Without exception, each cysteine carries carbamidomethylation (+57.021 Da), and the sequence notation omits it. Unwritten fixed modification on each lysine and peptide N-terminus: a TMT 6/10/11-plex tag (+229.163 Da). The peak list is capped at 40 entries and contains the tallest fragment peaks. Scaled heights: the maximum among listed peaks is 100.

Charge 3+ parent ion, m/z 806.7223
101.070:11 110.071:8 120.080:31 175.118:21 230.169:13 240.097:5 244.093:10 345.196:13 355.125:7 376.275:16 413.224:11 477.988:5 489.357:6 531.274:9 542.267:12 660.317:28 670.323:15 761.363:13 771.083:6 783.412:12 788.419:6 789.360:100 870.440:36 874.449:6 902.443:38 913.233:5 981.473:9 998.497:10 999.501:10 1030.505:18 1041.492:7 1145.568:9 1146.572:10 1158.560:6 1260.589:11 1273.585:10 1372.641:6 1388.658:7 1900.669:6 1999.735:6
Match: DWEELQQDFQSLQETHR
Confidence in the match: confident, 99%
Share of listed intensity explained: 86%
Bond coverage: 15 of 16
Protein: Transmembrane protein 120A (TMEM120A, A0ABI7WFB6)
Taxon: Felis catus
Order not fixed by the main ion series: T15-H16
Fragment ions: 101.070 [immonium Q] | 110.071 [immonium H] | 120.080 [immonium F] | 175.118 [y1] | 230.169 [intact tag] | 244.093 [int QD] | 345.196 [b1] | 413.224 [y3] | 531.274 [b2] | 542.267 [y4] | 660.317 [b3] | 670.323 [y5] | 761.363 [a4] | 783.412 [y6] | 789.360 [b4] | 870.440 [y7] | 874.449 [a5] | 902.443 [b5] | 981.473 [y8-NH3] | 998.497 [y8] | 999.501 [y8 isotope] | 1030.505 [b6] | 1145.568 [y9] | 1146.572 [y9 isotope] | 1158.560 [b7] | 1260.589 [y10] | 1273.585 [b8] | 1388.658 [y11]

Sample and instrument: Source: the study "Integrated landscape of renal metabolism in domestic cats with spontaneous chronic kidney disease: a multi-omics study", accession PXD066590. The sample derives from Felis catus. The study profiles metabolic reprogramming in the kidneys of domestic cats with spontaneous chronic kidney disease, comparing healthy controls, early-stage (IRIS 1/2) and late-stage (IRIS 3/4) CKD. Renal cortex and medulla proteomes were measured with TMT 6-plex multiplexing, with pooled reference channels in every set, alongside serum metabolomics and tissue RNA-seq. Sample details: material: kidney cortex. Cleaved with trypsin. The experiment used Orbitrap Fusion Lumos as its mass spectrometer.